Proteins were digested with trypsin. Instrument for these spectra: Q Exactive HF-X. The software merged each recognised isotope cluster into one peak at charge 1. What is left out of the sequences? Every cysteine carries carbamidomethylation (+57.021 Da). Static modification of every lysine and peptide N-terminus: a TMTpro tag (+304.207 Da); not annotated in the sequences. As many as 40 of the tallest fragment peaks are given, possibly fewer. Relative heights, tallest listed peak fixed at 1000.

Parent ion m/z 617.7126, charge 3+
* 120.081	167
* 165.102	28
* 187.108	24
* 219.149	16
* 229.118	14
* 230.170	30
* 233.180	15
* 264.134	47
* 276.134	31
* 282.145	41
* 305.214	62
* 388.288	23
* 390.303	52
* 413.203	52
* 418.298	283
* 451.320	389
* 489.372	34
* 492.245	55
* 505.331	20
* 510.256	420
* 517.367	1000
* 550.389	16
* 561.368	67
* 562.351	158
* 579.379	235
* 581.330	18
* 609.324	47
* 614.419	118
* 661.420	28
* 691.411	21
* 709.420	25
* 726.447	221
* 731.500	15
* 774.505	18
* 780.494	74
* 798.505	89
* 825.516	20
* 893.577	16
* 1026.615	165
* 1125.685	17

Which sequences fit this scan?
* IVPPSLDVFQK (confidence 99%)

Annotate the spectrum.
imm(F) 120.081
int(LD) 229.118
int(PPS-H2O) 264.134
int(FQ) 276.134
int(PPS) 282.145
whole tag 305.214
a(1) 390.303
int(PSLD) 413.203
b(1) 418.298
y(1) 451.320
a(2) 489.372
int(PPSLD) 510.256
b(2) 517.367
y(2)-H2O 561.368
y(2)-NH3 562.351
y(2) 579.379
int(PPSLDV) 609.324
b(3) 614.419
y(3)-NH3 709.420
y(3) 726.447
b(5)-H2O 780.494
b(5) 798.505
y(4) 825.516
b(6)-H2O 893.577
b(7) 1026.615
b(8) 1125.685

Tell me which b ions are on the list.
b1, b2, b3, b5, b7 and b8.